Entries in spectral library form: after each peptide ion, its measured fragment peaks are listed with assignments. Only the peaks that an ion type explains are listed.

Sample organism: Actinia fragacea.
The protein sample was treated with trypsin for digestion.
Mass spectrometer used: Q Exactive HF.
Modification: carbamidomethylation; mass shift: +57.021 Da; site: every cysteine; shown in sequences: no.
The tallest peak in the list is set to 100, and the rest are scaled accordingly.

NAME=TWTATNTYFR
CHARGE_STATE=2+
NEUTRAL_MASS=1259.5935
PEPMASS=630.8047
Peak m/z, Relative intensity, Ion
120.081, 5, immonium F
136.075, 3, immonium Y
159.091, 7, immonium W
173.092, 3, internal TA
175.119, 9, y1
216.097, 2, internal TN
260.138, 56, a2
270.123, 2, b2-H2O
288.133, 32, b2
305.159, 2, y2-NH3
322.186, 3, y2
371.170, 4, b3-H2O
389.180, 3, b3
442.207, 2, b4-H2O
478.233, 6, y8-H2O^2
485.247, 3, y3
586.296, 4, y4
700.338, 9, y5
801.385, 24, y6
854.410, 2, y7-H2O
855.400, 2, y7-NH3
872.423, 31, y7
955.460, 7, y8-H2O
973.470, 100, y8
$$$$
Match probability: 99%